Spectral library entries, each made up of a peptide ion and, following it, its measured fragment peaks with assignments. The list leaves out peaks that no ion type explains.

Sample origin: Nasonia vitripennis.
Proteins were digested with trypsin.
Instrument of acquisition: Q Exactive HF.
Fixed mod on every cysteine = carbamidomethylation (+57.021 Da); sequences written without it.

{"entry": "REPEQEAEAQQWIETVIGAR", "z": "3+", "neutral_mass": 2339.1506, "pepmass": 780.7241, "peakList": {"173.13": [11, "internal TV-CO"],"175.12": [18, "y1"],"183.08": [6, "internal EA-H2O"],"200.10": [13, "internal AQ"],"201.09": [10, "internal EA"],"201.12": [8, "internal TV"],"257.12": [8, "internal QQ"],"286.15": [13, "b2"],"303.18": [30, "y3"],"328.16": [5, "internal AQQ"],"355.16": [4, "internal PEQ"],"385.18": [6, "b6(2+)"],"416.26": [26, "y4"],"420.70": [9, "b7(2+)"],"485.22": [18, "b8(2+)"],"512.24": [12, "b4"],"515.33": [15, "y5"],"520.73": [13, "b9(2+)"],"577.82": [9, "y10-H2O(2+)"],"584.77": [7, "b10(2+)"],"616.38": [43, "y6"],"640.30": [17, "b5"],"641.85": [5, "y11-H2O(2+)"],"648.79": [16, "b11(2+)"],"727.41": [7, "y7-H2O"],"741.83": [23, "b12(2+)"],"745.42": [100, "y7"],"769.35": [29, "b6"],"798.38": [6, "b13(2+)"],"840.38": [26, "b7"],"842.41": [7, "y15-NH3(2+)"],"858.50": [90, "y8"],"969.43": [57, "b8"],"1039.50": [6, "b18-NH3(2+)"],"1040.46": [36, "b9"],"1044.58": [71, "y9"],"1140.53": [7, "a10"],"1154.62": [6, "y10-H2O"],"1155.62": [15, "y10-NH3"],"1168.52": [32, "b10"],"1172.64": [26, "y10"],"1268.59": [10, "a11"],"1296.58": [41, "b11"],"1300.69": [8, "y11"],"1482.65": [8, "b12"]}}
Estimated confidence: 99%

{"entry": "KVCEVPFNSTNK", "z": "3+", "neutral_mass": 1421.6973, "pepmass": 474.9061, "peakList": {"101.11": [3, "a1"],"102.05": [9, "immonium E"],"120.08": [15, "immonium F"],"129.10": [93, "y1-H2O"],"130.09": [25, "y1-NH3"],"133.04": [4, "immonium C(cam)"],"147.11": [49, "y1"],"202.08": [3, "internal NS"],"217.13": [20, "internal PF-CO"],"245.13": [12, "internal PF"],"261.15": [15, "y2"],"262.08": [3, "internal CE-CO"],"290.08": [26, "internal CE"],"349.15": [15, "internal FNS"],"359.17": [10, "internal PFN"],"362.20": [10, "y3"],"388.20": [9, "b3"],"389.15": [32, "internal VCE"],"395.69": [5, "y7-NH3(2+)"],"404.20": [27, "y7(2+)"],"449.24": [25, "y4"],"489.25": [14, "a4"],"499.24": [8, "b4-H2O"],"517.24": [63, "b4"],"545.27": [4, "y5-H2O"],"546.25": [12, "y5-NH3"],"563.28": [61, "y5"],"588.31": [25, "a5"],"598.30": [13, "b5-H2O"],"616.31": [100, "b5"],"693.32": [5, "y6-NH3"],"710.35": [40, "y6"],"789.39": [3, "y7-H2O"],"790.37": [13, "y7-NH3"],"807.40": [52, "y7"],"860.43": [4, "b7"]}}
Estimated confidence: 99%

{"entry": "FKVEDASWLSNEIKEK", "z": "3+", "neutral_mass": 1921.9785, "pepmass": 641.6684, "peakList": {"147.11": [40, "y1"],"159.09": [76, "immonium W"],"258.14": [11, "y2-H2O"],"404.25": [16, "y3"],"517.34": [15, "y4"],"690.34": [18, "b6"],"759.36": [17, "b7-H2O"],"760.42": [20, "y6"],"777.38": [28, "b7"],"824.42": [39, "b14(2+)"],"830.43": [17, "y7-NH3"],"847.45": [100, "y7"],"960.54": [37, "y8"],"963.46": [31, "b8"]}}
Estimated confidence: 99%

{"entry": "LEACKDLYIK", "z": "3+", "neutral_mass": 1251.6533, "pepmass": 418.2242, "peakList": {"102.06": [17, "immonium E"],"129.10": [96, "y1-H2O"],"130.09": [58, "y1-NH3"],"133.04": [10, "immonium C(cam)"],"136.08": [65, "immonium Y"],"147.11": [100, "y1"],"215.14": [57, "a2"],"242.19": [4, "y2-H2O"],"243.13": [18, "b2"],"260.20": [27, "y2"],"392.18": [10, "internal DLY"],"423.26": [6, "y3"],"470.25": [20, "y7(2+)"],"505.77": [24, "y8(2+)"],"536.35": [11, "y4"],"561.29": [86, "y9-H2O(2+)"],"570.30": [12, "y9(2+)"],"633.37": [4, "y5-H2O"],"699.31": [4, "b6-H2O"],"779.47": [26, "y6"],"939.49": [5, "y7"]}}
Estimated confidence: 99%

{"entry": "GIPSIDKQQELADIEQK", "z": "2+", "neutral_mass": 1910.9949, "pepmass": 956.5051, "peakList": {"143.12": [9, "a2"],"147.11": [5, "y1"],"167.08": [2, "internal PS-H2O"],"171.11": [3, "b2"],"185.09": [7, "internal PS"],"201.12": [2, "internal SI"],"257.16": [7, "y2-H2O"],"258.11": [2, "internal QE"],"258.14": [10, "y2-NH3"],"275.17": [13, "y2"],"280.17": [5, "internal IPS-H2O"],"298.18": [3, "internal IPS"],"337.19": [3, "b4-H2O"],"355.20": [3, "b4"],"386.20": [10, "y3-H2O"],"404.21": [10, "y3"],"413.20": [18, "internal PSID"],"450.27": [3, "b5-H2O"],"468.28": [3, "b5"],"517.30": [20, "y4"],"541.30": [12, "internal PSIDK"],"632.32": [11, "y5"],"665.35": [5, "y11(2+)"],"698.36": [2, "b13(2+)"],"703.36": [11, "y6"],"722.87": [4, "y12(2+)"],"779.41": [5, "y13(2+)"],"816.44": [10, "y7"],"822.92": [2, "y14(2+)"],"823.43": [3, "y14(2+) M+1"],"839.46": [5, "b8"],"862.44": [8, "y15-H2O(2+)"],"862.94": [14, "y15-NH3(2+)"],"871.45": [100, "y15(2+)"],"928.45": [4, "y8-NH3"],"945.49": [7, "y8"],"947.49": [6, "precursor-H2O(2+)"],"947.99": [8, "precursor-NH3(2+)"],"950.48": [2, "b9-NH3"],"967.52": [3, "b9"],"1055.53": [2, "y9-H2O"],"1073.55": [8, "y9"],"1096.56": [4, "b10"],"1183.60": [3, "y10-H2O"],"1184.58": [7, "y10-NH3"],"1201.60": [10, "y10"],"1209.64": [3, "b11"],"1280.68": [4, "b12"],"1329.70": [9, "y11"],"1378.69": [2, "b13-NH3"],"1395.71": [6, "b13"],"1444.73": [13, "y12"],"1557.82": [3, "y13"],"1637.83": [6, "b15"],"1644.85": [4, "y14"],"1741.89": [5, "y15"]}}
Estimated confidence: 99%

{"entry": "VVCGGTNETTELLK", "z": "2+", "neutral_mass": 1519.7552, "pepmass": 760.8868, "peakList": {"129.10": [35, "y1-H2O"],"130.09": [15, "y1-NH3"],"133.04": [66, "immonium C(cam)"],"147.11": [35, "y1"],"171.15": [100, "a2"],"190.06": [5, "internal CG-CO"],"199.14": [40, "b2"],"218.06": [21, "internal CG"],"260.11": [10, "internal VC"],"260.20": [21, "y2"],"275.08": [18, "internal CGG"],"359.17": [20, "b3"],"373.28": [15, "y3"],"376.13": [7, "internal CGGT"],"502.32": [10, "y4"],"603.37": [9, "y5"],"652.81": [28, "y12-H2O(2+)"],"661.82": [30, "y12(2+)"],"704.42": [30, "y6"],"711.35": [4, "y13(2+)"],"833.46": [16, "y7"],"947.50": [31, "y8"],"1048.56": [14, "y9"],"1087.56": [4, "y10-H2O"],"1105.57": [29, "y10"],"1144.58": [7, "y11-H2O"],"1145.57": [5, "y11-NH3"],"1162.59": [69, "y11"],"1304.61": [6, "y12-H2O"],"1305.60": [9, "y12-NH3"],"1322.63": [60, "y12"]}}
Estimated confidence: 99%